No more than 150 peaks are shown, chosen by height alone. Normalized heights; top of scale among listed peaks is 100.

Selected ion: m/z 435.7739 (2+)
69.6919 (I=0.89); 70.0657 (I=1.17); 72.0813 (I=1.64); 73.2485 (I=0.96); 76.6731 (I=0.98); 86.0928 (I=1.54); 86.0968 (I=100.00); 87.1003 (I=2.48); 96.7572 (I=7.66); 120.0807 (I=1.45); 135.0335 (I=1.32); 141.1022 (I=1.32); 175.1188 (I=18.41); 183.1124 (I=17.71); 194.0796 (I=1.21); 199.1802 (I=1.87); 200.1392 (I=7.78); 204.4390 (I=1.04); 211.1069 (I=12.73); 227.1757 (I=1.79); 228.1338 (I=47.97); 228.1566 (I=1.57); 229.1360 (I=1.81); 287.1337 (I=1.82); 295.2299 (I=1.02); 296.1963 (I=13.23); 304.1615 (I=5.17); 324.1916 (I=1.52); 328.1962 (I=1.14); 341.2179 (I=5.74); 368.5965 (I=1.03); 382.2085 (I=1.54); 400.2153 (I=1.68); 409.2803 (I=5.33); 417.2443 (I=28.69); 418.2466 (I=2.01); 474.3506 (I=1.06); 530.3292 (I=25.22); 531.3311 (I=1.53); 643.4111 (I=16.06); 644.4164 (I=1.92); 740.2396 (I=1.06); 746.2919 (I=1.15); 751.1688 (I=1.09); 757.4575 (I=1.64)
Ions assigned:
- 175.1188: y1 +R
- 304.1615: y2 +E
- 417.2443: y3 +L
- 530.3292: y4 +L
- 643.4111: y5 +I
- 757.4575: y6 +N
- 228.1338: b2 +LN
- 341.2179: b3 +I
- 287.1337: y2-NH3
- 400.2153: y3-NH3
- 211.1069: b2-NH3
- 324.1916: b3-NH3
- 200.1392: a2
- 199.1802: internal IL-CO
- 227.1757: internal IL
- 86.0968: imm. L/I
- 87.1003: imm. L/I 13C
- 229.1360: b2 13C
- 418.2466: y3 13C
- 531.3311: y4 13C
- 644.4164: y5 13C
Rank 1: LNILLER (confident)
Formula: C39H71N11O11
Matched intensity: 81%
Cleavages seen: 6 of 6
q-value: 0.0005
Protein: K Homology domain-containing protein (TRIADDRAFT_64399, B3SCJ7)
Observed mass: 869.533 Da
Residues whose order the peaks leave open: none

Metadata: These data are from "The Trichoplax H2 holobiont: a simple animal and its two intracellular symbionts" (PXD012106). The material is from Trichoplax sp. H2. Digested with trypsin. Instrument used: Q Exactive. Fragmentation used: HCD.